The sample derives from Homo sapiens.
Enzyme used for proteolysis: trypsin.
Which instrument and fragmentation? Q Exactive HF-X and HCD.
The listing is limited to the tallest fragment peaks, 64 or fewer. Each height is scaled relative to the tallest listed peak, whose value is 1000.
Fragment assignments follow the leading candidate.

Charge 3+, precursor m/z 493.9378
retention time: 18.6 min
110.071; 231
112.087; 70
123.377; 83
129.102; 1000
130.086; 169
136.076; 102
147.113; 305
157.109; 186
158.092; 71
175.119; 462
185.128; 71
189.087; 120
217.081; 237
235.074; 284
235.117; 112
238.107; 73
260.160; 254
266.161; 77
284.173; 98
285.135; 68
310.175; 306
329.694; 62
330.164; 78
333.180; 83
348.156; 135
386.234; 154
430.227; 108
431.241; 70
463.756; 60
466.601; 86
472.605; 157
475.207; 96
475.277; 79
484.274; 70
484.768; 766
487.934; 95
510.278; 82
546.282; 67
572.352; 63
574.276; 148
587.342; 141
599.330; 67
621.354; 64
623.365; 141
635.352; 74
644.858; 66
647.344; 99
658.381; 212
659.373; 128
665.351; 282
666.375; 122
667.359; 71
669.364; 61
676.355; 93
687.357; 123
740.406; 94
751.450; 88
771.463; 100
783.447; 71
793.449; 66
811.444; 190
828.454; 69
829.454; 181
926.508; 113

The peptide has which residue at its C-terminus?
K (lysine).

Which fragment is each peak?
129.102 = y1-H2O+; 147.113 = y1+; 665.351 = y5+; 110.071 = immonium H; 130.086 = y1-NH3+; 472.605 = parent-CH4SO+++; 574.276 = b5+; 623.365 = b6-CH4SO+; 687.357 = b6+; 284.173 = y2+; 475.207 = b4+; 487.934 = parent-H2O+++; 740.406 = parent++; 333.180 = y5++; 510.278 = b5-CH4SO+; 266.161 = y2-H2O+; 238.107 = b4++; 667.359 = b11++; 112.087 = immonium R-NH3; 431.241 = y3+; 546.282 = a5+; 793.449 = y6+

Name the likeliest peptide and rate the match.
RNGM[Oxidation]VLKPHFHK, 0.99

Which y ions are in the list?
y1, y2, y3, y5 and y6.